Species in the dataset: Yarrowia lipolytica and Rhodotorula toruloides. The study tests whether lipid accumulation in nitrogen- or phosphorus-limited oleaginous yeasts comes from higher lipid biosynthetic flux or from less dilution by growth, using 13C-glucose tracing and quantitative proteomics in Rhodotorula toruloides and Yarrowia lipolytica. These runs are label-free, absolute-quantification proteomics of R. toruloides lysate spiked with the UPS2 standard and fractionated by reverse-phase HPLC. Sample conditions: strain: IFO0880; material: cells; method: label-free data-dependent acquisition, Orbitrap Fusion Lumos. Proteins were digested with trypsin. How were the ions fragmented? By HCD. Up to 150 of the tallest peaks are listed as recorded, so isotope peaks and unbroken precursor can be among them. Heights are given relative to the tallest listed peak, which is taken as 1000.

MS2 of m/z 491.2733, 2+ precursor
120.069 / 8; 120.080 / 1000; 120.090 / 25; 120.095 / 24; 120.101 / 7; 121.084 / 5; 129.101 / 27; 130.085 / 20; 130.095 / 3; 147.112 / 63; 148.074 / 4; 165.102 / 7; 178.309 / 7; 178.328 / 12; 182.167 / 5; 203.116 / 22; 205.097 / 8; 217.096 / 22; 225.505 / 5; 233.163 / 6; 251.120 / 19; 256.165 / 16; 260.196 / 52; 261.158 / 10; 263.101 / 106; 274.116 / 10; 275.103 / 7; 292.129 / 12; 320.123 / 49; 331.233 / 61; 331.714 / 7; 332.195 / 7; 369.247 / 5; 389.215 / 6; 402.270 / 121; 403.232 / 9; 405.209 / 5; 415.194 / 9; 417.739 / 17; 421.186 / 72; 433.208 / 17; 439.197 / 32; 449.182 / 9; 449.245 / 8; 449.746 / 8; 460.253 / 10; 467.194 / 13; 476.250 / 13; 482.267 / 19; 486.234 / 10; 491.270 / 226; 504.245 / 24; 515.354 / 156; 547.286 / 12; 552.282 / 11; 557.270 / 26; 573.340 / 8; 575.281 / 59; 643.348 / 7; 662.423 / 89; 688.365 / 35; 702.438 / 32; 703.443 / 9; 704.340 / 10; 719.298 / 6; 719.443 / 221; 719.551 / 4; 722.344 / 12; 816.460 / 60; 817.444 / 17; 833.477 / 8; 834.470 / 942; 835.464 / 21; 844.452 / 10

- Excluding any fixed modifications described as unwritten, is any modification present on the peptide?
  Yes, modified as follows: deamidation on N2.

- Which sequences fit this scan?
  FN(deam)GFLAALK, 99%

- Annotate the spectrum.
  120.08 = imm. F, 834.47 = y8, 491.27 = parent 2+, 719.44 = y7, 515.35 = y5, 402.27 = y4, 263.10 = b2, 662.42 = y6, 147.11 = y1, 331.23 = y3, 260.20 = y2, 320.12 = b3, 439.20 = a4, 129.10 = y1-H2O, 130.09 = y1-NH3, 482.27 = parent-H2O 2+, 817.44 = y8-NH3, 433.21 = N(deam)GFL internal, 417.74 = y8 2+, 256.17 = LAA internal, 467.19 = b4, 722.34 = b7, 292.13 = a3, 704.34 = b7-H2O, 261.16 = FL internal, 403.23 = FLAA internal, 449.18 = b4-H2O, 205.10 = GF internal, 332.20 = FLA internal, 331.71 = y6 2+, 389.22 = GFLA internal, 233.16 = FL-CO internal, 369.25 = LAAL internal

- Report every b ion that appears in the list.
  b2, b3, b4 and b7.

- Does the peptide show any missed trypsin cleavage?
  There are none.

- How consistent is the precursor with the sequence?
  The calculated value is m/z 491.2738, and the resulting error is -1.1 ppm.

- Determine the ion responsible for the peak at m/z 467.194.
  Assignment for m/z 467.194: b4, i.e. the first 4 residues (FNGF), charge 1+.